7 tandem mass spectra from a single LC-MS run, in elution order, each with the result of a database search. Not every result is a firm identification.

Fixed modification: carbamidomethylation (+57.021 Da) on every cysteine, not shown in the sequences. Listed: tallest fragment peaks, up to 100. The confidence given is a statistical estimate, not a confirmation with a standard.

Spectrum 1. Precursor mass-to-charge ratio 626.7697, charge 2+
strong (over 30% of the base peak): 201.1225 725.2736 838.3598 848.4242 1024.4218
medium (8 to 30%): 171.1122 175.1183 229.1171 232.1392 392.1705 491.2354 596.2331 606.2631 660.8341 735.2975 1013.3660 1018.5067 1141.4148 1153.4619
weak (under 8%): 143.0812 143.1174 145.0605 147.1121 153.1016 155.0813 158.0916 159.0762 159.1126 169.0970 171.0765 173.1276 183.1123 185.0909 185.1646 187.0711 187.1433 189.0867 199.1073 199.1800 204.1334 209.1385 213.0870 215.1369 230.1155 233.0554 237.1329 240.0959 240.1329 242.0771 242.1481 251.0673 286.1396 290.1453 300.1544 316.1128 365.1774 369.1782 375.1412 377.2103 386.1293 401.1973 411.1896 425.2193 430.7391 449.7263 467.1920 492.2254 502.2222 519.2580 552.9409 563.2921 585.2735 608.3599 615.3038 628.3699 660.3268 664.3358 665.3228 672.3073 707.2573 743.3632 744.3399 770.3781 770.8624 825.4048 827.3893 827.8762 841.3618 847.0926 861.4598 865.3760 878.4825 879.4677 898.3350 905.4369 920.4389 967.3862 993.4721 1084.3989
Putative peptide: VEGELEEM[Dioxidation]ER
Confidence: strong
Lower-ranked matches: nothing close
Mods: dioxidation on M8
Fragment annotation: 158.0916 y1-NH3, 159.0762 EG-CO internal, 175.1183 y1, 187.0711 EG internal, 201.1225 a2, 229.1171 b2, 286.1396 b3, 300.1544 GEL internal, 316.1128 EGE internal, 467.1920 y3, 596.2331 y4, 707.2573 y5-H2O, 725.2736 y5, 838.3598 y6, 1024.4218 y8, 1153.4619 y9

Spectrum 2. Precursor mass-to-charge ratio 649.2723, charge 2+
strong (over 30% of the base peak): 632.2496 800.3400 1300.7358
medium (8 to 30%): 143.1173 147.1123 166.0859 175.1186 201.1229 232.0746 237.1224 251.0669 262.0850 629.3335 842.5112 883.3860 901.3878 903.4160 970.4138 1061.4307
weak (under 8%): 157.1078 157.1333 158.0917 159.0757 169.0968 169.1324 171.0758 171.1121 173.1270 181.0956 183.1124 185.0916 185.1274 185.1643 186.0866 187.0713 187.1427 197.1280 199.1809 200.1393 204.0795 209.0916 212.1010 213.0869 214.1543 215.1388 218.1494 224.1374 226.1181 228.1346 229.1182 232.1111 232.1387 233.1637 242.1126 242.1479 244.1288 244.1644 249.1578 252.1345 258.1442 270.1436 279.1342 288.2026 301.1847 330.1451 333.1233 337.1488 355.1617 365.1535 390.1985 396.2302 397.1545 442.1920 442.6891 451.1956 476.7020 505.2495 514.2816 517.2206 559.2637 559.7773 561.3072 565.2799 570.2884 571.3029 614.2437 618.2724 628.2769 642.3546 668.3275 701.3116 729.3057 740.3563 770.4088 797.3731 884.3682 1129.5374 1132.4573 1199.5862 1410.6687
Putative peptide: KDSGEDPATCAF
Confidence: very strong
Lower-ranked matches: nothing close
Mods: only the fixed ones
Fragment annotation: 166.0859 y1, 226.1181 b2-H2O, 237.1224 y2, 244.1288 b2, 252.1345 PAT-H2O internal, 270.1436 PAT internal, 333.1233 ATC internal, 365.1535 b7++, 397.1545 y3, 442.1920 b9-H2O++, 442.6891 b9-NH3++, 451.1956 b9++, 517.2206 b5, 614.2437 b6-H2O, 632.2496 b6, 701.3116 a7, 729.3057 b7, 800.3400 b8, 883.3860 b9-H2O, 884.3682 b9-NH3, 901.3878 b9, 1061.4307 b10, 1132.4573 b11

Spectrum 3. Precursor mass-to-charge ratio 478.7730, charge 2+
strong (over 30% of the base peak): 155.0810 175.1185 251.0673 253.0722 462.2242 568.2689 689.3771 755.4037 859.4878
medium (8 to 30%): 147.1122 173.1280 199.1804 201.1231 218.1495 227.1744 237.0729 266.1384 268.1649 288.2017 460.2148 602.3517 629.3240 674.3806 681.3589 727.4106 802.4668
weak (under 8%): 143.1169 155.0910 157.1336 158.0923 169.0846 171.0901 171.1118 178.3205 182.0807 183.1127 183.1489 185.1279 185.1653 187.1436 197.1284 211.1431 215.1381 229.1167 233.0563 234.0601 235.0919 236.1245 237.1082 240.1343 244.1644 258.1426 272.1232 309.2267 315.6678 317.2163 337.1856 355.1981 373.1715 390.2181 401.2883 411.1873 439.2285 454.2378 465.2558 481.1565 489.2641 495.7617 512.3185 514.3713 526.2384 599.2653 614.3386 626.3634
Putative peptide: PGLSIGDVAK
Confidence: moderate
Lower-ranked matches: PGISIGDVAK [very weak]
These differ only by I and L, which have the same mass.
Fragment annotation, taking the likeliest candidate: 147.1122 y1, 155.0810 b2, 201.1231 y2-NH3, 218.1495 y2, 240.1343 GLS-H2O internal, 258.1426 GLS internal, 268.1649 b3, 272.1232 GDV internal, 317.2163 y3, 337.1856 b4-H2O, 355.1981 b4, 373.1715 SIGD internal, 489.2641 y5, 602.3517 y6, 689.3771 y7, 802.4668 y8, 859.4878 y9

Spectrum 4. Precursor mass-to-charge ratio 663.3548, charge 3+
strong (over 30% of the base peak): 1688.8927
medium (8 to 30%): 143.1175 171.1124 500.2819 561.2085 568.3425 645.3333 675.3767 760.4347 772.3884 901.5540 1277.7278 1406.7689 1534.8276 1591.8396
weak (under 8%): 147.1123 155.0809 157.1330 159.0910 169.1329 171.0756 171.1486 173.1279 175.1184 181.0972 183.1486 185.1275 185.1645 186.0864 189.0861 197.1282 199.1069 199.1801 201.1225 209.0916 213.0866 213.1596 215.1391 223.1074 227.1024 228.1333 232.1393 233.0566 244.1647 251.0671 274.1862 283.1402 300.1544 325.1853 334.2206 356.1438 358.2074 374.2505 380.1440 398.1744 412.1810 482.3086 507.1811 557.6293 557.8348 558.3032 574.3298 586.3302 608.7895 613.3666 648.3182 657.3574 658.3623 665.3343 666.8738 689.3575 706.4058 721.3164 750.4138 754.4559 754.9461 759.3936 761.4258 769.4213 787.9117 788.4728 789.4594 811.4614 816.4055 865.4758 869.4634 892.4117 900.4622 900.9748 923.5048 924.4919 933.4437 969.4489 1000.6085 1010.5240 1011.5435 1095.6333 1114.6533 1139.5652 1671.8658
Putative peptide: GLEPGQEYNVLLTAEK[Methyl]GR
Confidence: strong
Lower-ranked matches: nothing close
Mods: methylation on K16
Fragment annotation: 143.1175 a2, 155.0809 PG internal, 171.1124 b2, 175.1184 y1, 185.1645 VL-CO internal, 186.0864 GQ internal, 197.1282 LT-H2O internal, 199.1069 EP-CO internal, 209.0916 EP-H2O internal, 213.1596 VL internal, 215.1391 LT internal, 227.1024 EP internal, 232.1393 y2, 283.1402 PGQ internal, 300.1544 b3, 374.2505 y3, 412.1810 EPGQ internal, 557.8348 y10++, 574.3298 y5, 675.3767 y6, 759.3936 y13-NH3++, 787.9117 y14-NH3++, 900.4622 y16-H2O++, 901.5540 y8, 1000.6085 y9, 1114.6533 y10, 1277.7278 y11, 1406.7689 y12, 1534.8276 y13, 1591.8396 y14, 1671.8658 y15-NH3, 1688.8927 y15

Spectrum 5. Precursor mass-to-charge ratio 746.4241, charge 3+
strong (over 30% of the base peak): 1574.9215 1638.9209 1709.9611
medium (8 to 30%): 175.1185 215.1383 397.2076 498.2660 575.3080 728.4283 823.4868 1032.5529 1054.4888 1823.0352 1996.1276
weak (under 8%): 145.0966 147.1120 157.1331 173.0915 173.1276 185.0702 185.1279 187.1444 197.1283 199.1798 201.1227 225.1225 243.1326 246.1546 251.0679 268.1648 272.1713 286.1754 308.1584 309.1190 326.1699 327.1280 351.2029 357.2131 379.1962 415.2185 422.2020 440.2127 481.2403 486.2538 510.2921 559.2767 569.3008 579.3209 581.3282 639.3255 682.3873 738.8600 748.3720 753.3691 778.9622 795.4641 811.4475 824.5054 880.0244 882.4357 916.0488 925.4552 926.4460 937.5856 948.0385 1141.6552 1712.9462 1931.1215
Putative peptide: EITALAPSTM[Oxidation]K[Acetyl]IKIIAPPER
Confidence: very weak
Lower-ranked matches: EITALAPSTM[Oxidation]KIK[Acetyl]IIAPPER [very weak]
The fragments leave the site open.
Fragment annotation, taking the likeliest candidate: 145.0966 TA-CO internal, 157.1331 AL-CO internal, 173.0915 TA internal, 175.1185 y1, 185.1279 AL internal, 215.1383 a2, 225.1225 b2-H2O, 243.1326 b2, 268.1648 ITA-H2O internal, 286.1754 ITA internal, 326.1699 b3-H2O, 357.2131 TALA internal, 397.2076 b4-H2O, 415.2185 b4, 481.2403 y4-NH3, 498.2660 y4, 510.2921 b5-H2O, 569.3008 y5, 581.3282 b6-H2O, 682.3873 y6, 795.4641 y7, 811.4475 y14-NH3++, 1574.9215 y14-CH4SO, 1638.9209 y14, 1709.9611 y15, 1823.0352 y16, 1931.1215 y18-CH4SO

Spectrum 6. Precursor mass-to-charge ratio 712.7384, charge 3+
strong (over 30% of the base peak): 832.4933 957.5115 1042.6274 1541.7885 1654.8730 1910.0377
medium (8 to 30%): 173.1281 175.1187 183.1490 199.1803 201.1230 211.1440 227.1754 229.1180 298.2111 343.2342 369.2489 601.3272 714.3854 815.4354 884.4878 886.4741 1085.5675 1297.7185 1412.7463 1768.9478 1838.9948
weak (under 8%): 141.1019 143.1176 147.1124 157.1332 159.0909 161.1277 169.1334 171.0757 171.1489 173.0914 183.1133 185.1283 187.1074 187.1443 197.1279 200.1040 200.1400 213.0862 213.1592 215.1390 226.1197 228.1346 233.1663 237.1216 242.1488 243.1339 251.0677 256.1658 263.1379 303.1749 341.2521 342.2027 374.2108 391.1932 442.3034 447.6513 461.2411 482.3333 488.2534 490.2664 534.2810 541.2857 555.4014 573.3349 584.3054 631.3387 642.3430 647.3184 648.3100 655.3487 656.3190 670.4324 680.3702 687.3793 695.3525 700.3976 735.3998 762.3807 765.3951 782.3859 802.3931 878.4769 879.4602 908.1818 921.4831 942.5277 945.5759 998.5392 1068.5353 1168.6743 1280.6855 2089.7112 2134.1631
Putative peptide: LLAALLEDEGGSGRPLLQAAK[Methyl]
Confidence: very weak
Lower-ranked matches: LLAALLEDEGGSGR[Methyl]PLLQAAK [very weak]
The fragments leave the site open.
Fragment annotation, taking the likeliest candidate: 143.1176 y1-H2O, 161.1277 y1, 199.1803 a2, 215.1390 y2-NH3, 227.1754 b2, 256.1658 LAA internal, 298.2111 b3, 341.2521 a4, 369.2489 b4, 482.3333 b5, 884.4878 y17++, 1168.6743 y12, 1280.6855 y13-NH3, 1297.7185 y13, 1412.7463 y14, 1541.7885 y15, 1654.8730 y16, 1838.9948 y18, 1910.0377 y19

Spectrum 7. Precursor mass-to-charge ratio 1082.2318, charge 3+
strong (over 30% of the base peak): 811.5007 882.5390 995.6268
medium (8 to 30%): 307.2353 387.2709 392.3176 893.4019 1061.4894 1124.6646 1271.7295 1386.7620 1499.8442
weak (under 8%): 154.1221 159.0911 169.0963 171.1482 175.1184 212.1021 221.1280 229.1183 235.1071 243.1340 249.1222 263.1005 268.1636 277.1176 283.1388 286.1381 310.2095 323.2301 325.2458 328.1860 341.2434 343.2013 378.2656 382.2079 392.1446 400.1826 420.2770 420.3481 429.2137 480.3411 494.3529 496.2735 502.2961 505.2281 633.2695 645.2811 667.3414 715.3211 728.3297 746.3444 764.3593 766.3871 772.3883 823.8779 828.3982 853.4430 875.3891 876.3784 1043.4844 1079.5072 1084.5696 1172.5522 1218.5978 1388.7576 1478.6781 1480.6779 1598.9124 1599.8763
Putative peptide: no confident match

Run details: Species of origin: Homo sapiens. Digestion: trypsin.